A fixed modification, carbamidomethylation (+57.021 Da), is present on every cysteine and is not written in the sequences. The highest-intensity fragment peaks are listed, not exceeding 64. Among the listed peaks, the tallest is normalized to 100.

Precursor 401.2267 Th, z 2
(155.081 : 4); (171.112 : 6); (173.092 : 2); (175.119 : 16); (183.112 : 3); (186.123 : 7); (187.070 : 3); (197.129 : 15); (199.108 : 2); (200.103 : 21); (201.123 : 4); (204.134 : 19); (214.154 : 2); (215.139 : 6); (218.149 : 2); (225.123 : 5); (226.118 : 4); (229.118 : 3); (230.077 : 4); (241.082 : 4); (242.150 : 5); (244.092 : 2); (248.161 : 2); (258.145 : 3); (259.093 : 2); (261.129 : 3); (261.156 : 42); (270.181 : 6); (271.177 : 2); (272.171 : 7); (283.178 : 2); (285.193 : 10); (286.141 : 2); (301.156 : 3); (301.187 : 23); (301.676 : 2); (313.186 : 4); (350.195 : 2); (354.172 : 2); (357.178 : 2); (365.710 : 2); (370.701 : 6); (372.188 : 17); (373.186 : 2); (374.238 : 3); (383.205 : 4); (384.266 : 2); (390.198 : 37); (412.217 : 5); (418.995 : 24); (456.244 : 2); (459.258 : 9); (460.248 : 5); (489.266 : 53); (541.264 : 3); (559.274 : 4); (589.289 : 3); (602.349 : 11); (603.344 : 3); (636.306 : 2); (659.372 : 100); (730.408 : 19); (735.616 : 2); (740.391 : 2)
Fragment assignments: 204.134 [y2 +GK], 261.156 [y3 +G], 390.198 [y4 +E], 489.266 [y5 +V], 602.349 [y6 +L], 301.676 [y6++], 659.372 [y7 +G], 730.408 [y8 +A], 365.710 [y8++], 200.103 [b3 +AAG], 313.186 [b4 +L], 186.123 [y2-H2O], 372.188 [y4-H2O], 285.193 [a4], 171.112 [GL internal], 187.070 [EG internal], 201.123 [VE-CO internal], 229.118 [VE internal], 242.150 [AGL internal], 244.092 [EGG internal], 270.181 [GLV internal], 286.141 [VEG internal]
Peptide matches:
1. AAGLVEGGK [firm, 99%]
Mods: none | Chemical formula: C34H60N10O12 | Calculated mass: 800.4392 Da | Precursor error: -0.5 ppm | Explained intensity: 65% | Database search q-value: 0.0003 | Protein match: Elongation factor Tu (tufA, O66429) | Residues: 37-45 | Protein's organism: Aquifex aeolicus | Termini: one end was not made by the enzyme

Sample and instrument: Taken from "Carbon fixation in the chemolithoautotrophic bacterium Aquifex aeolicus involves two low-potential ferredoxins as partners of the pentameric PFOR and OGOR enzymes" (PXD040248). The sample originates from Aquifex aeolicus. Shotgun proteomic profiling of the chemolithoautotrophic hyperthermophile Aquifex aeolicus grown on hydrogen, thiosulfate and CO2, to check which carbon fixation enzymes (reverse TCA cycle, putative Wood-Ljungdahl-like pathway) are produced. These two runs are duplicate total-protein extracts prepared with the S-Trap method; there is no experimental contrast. The sample: strain: VF5; material: cells; medium: SME mineral medium with thiosulfate under H2/CO2; time: late exponential phase; extract: total protein extract (5% SDS), S-Trap digestion. The proteins were cleaved with trypsin. Instrument: Q Exactive; fragmentation: HCD.